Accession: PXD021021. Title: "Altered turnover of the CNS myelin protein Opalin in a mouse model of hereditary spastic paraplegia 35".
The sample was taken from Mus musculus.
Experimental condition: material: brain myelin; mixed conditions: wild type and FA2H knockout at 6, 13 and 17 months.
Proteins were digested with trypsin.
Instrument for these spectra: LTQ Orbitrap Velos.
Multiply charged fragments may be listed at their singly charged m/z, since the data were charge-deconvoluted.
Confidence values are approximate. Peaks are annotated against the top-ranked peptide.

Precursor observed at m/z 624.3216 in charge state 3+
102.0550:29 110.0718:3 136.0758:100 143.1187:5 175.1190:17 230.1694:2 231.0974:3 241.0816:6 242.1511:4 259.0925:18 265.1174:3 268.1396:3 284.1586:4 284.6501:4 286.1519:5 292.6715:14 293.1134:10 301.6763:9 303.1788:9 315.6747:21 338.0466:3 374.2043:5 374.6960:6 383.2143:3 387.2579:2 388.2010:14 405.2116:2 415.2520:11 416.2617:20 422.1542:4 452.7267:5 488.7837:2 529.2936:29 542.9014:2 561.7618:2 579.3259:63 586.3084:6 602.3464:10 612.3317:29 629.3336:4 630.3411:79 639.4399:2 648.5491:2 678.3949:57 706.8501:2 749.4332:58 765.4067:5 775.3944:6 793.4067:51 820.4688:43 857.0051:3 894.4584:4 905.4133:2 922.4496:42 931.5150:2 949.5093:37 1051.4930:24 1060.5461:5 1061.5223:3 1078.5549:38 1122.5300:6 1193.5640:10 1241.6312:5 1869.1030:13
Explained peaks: imm(Y) 136.0758, b4 630.3411, y4 579.3259, y6 749.4332, y5 678.3949, b5 793.4067, y7 820.4688, b6 922.4496, y9 1078.5549, y8 949.5093, b4-H2O 612.3317, b3 529.2936, imm(E) 102.0550, b7 1051.4930, y3 416.2617, int(EE) 259.0925, y1 175.1190, b2 415.2520, a4 602.3464, b9 1193.5640, int(YE) 293.1134, y2 303.1788, b5-H2O 775.3944, int(EE-H2O) 241.0816, b8 1122.5300, y2-NH3 286.1519, y9-H2O 1060.5461, a5 765.4067, int(YEE) 422.1542, int(IQ) 242.1511, a6 894.4584, int(TY) 265.1174, int(EE-CO) 231.0974, y9-NH3 1061.5223, whole tag 230.1694, int(YIQ) 405.2116, a2 387.2579, b6-NH3 905.4133
Interpretation: (tmt)-GQNTYEEAAVYIQR (very high)
Modified residues: a TMT 6/10/11-plex tag on the N-terminus | Precursor mass error: +0.3 ppm | Matched intensity: 86% | Cleavages seen: 12 of 13 | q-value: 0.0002 | From protein: Guanine nucleotide-binding protein G(z) subunit alpha (Gnaz, O70443) | Location: 293-306 | Observed mass: 1869.943 Da